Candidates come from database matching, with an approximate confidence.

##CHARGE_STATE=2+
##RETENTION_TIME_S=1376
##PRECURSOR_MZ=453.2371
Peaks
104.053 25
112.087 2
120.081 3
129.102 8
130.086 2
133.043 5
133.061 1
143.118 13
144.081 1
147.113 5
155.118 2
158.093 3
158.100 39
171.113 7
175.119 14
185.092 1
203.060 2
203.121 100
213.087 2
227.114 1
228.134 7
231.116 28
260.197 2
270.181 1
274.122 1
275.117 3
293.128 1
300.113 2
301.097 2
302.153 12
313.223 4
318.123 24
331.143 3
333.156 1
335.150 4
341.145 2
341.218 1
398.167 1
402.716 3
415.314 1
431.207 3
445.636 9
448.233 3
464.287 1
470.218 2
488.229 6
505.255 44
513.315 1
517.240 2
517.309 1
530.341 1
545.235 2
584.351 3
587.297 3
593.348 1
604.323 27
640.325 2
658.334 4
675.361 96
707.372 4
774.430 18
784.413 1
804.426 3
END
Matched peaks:
mz,ion
104.053,M immonium
112.087,R-NH3 immonium
133.043,C(cam) immonium
143.118,VA-CO internal
158.093,y1-NH3
171.113,VA internal
175.119,y1
203.121,a2
228.134,AVG internal
231.116,b2
270.181,VAV internal
274.122,IC(+57.02) internal
302.153,b3
318.123,y2-NH3
331.143,GIC(+57.02) internal
335.150,y2
341.218,AVGI internal
431.207,y3-NH3
448.233,y3
488.229,y4-NH3
505.255,y4
587.297,y5-NH3
604.323,y5
658.334,y6-NH3
675.361,y6
774.430,y7
Interpretation: MVAVGIC(+57.02)R
Certainty: confident
Alternatives: nothing close
Elemental formula: C37H68N12O10S2
Theoretical neutral mass: 904.4623 Da
Precursor mass error: -2.9 ppm
Backbone bonds with an ion: 7 of 7
Order not fixed by the main ion series: none

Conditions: This one is from Homo sapiens. Conditions of this sample: clinical group: histologically normal; time: adult; material: esophagus; extract: SDS-PAGE gel protein fractionation; method: gel fractionation, LTQ Orbitrap Velos; fraction: 16. Ion dissociation was performed by HCD.